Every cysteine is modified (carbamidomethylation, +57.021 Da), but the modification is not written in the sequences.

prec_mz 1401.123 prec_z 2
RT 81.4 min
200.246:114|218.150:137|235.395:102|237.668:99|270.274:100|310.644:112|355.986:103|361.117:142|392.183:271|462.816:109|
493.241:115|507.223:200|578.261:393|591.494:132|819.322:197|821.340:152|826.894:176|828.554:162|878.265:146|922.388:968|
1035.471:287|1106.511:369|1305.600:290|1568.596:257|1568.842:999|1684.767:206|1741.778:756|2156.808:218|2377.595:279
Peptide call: DGGLESMELQGTMFAQAITNEACEAK
Match confidence: 90%
Modified residues: only the fixed ones
Elemental formula: C115H185N31O44S3
Monoisotopic mass: 2800.2354 Da
Matched intensity: 54%
Bonds covered: 11 of 25
Taxon: Schistosoma mansoni
Fragment matches:
218.150	y2+
507.223	y4+
578.261	y5+
821.340	y7+
922.388	y8+
1035.471	y9+
1106.511	y10+
1305.600	y12+
1684.767	y15+
1741.778	y16+
819.322	b8+
361.117	int(EAC)

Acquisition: Sample source (organism): Schistosoma mansoni. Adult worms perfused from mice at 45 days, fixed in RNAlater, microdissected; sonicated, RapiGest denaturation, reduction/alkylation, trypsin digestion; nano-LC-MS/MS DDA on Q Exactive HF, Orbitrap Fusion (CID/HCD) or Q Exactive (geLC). Conditions of this sample: material: esophageal fragment; time: adult, 45 days after mouse infection. Proteolytic enzyme: trypsin.